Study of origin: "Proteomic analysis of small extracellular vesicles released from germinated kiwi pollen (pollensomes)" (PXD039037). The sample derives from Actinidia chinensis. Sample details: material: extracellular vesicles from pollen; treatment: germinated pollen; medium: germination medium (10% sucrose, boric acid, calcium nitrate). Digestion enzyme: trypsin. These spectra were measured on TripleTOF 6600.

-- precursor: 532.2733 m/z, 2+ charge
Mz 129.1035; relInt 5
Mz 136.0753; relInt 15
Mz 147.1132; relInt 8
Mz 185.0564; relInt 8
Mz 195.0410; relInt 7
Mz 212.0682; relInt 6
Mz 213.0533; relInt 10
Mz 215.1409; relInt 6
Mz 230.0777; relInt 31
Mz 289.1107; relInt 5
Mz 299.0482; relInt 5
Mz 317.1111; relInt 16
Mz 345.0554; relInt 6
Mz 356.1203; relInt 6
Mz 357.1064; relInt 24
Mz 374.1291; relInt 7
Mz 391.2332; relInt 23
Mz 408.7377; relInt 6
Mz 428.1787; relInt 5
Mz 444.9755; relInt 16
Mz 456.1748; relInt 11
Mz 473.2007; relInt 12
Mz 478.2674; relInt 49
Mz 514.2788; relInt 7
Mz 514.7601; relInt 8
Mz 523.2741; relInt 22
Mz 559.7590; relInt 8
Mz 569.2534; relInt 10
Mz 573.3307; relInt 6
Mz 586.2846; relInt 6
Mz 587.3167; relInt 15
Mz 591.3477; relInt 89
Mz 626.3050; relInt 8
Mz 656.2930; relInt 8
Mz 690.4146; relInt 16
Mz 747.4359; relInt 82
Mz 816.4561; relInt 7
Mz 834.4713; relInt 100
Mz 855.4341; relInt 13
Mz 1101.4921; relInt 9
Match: DNSGVLSPFK [confident, 99%]
Molecular formula: C47H74N12O16
Matched intensity: 80%
Backbone bonds with an ion: 7 of 9
Observed mass: 1062.532 Da
Peak assignments: 129.1035 y1-H2O, 147.1132 y1, 212.0682 b2-H2O, 213.0533 b2-NH3, 230.0777 b2, 289.1107 a3, 317.1111 b3, 356.1203 b4-H2O, 357.1064 b4-NH3, 374.1291 b4, 391.2332 y3, 408.7377 y8-H2O 2+, 456.1748 b5-NH3, 473.2007 b5, 478.2674 y4, 523.2741 precursor-H2O 2+, 569.2534 b6-NH3, 573.3307 y5-H2O, 586.2846 b6, 591.3477 y5, 656.2930 b7-NH3, 690.4146 y6, 747.4359 y7, 816.4561 y8-H2O, 834.4713 y8